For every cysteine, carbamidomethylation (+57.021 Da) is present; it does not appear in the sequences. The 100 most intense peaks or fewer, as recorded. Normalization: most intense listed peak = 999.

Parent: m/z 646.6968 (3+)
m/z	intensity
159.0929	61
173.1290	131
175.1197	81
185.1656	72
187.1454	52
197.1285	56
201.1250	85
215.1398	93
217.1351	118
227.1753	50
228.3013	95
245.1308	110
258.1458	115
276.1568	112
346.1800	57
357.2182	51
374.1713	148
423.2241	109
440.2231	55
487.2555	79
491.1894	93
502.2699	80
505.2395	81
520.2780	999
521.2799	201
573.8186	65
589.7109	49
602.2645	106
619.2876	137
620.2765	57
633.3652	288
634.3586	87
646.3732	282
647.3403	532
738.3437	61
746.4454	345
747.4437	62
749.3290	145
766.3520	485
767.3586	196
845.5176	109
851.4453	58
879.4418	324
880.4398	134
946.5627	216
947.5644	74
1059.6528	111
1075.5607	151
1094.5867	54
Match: KFNDNFILTVILPFEK, probability 0.99
Modifications: none
Calculated monoisotopic mass: 1937.0662 Da
Matched intensity: 78%
Cleavages seen: 11 of 15
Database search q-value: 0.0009
Measured neutral mass: 1937.069 Da
Fragment ions:
y4: 520.2780
b6: 766.3520
y6: 746.4454
b7: 879.4418
y5: 633.3652
y8: 946.5627
y4 isotope: 521.2799
b6 isotope: 767.3586
b9-H2O: 1075.5607
PFE internal: 374.1713
b6-NH3: 749.3290
b5: 619.2876
b7 isotope: 880.4398
TV-CO internal: 173.1290
PF-CO internal: 217.1351
y2-H2O: 258.1458
y2: 276.1568
y9: 1059.6528
PF internal: 245.1308
y7: 845.5176
y3: 423.2241
b5-NH3: 602.2645
FNDN internal: 491.1894
LT internal: 215.1398
TV internal: 201.1250
b4: 505.2395
y4-H2O: 502.2699
LPFE internal: 487.2555
y8 isotope: 947.5644
y6 isotope: 747.4437
a7: 851.4453
LT-H2O internal: 197.1285
b7^2+: 440.2231
LT-CO internal: 187.1454
IL internal: 227.1753

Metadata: Source species: Bombyx mori. The sample: material: whole animal; time: pupa, day 3 post-pupation; stage: pupa. Proteins were cut into peptides with trypsin. Instrument: Orbitrap Exploris 480; fragmentation: HCD.